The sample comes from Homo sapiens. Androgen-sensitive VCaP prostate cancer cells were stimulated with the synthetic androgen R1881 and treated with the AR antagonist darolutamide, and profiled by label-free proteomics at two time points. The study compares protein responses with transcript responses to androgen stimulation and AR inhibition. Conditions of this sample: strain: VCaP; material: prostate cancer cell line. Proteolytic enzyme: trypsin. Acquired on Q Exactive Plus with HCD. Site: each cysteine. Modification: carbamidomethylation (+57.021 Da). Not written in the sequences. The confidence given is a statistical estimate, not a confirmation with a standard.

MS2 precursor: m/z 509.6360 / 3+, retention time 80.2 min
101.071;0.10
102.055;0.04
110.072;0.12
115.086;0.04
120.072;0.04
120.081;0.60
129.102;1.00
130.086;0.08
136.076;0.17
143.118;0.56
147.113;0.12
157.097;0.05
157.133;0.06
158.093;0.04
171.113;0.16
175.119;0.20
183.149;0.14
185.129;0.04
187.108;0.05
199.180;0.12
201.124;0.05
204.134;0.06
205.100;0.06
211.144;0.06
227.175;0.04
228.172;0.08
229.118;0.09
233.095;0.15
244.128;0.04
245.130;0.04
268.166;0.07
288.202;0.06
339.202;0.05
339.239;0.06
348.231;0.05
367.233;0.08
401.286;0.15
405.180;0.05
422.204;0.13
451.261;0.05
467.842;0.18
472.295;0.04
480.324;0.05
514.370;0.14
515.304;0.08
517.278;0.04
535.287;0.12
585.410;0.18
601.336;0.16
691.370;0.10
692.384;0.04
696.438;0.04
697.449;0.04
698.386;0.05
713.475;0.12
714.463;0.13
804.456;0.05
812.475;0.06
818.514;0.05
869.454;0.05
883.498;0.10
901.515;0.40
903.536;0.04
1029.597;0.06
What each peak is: 129.102 y1-H2O; 130.086 y1-NH3; 143.118 a2; 147.113 y1; 171.113 b2; 187.108 y2-NH3; 204.134 y2; 268.166 internal-PLG; 339.239 internal-KPL; 367.233 internal-PLGV; 405.180 y3-NH3; 422.204 y3; 451.261 y8++; 515.304 y9++; 517.278 y4-H2O; 535.287 y4; 691.370 y6; 698.386 internal-PLGVIW(diox); 804.456 y7; 818.514 b8-H2O; 901.515 y8
Proposed sequence: GLIDVKPLGVIW(diox)GK - 90%
Modifications: dioxidation on W12
Elemental formula: C72H119N17O19
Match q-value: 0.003
Protein: Ubiquitin-like domain-containing CTD phosphatase 1 (UBLCP1, Q8WVY7)
Position in protein: 225-238
Taxon: Homo sapiens
Residues whose order the peaks leave open: G1-L2, I3-V5, G9-V10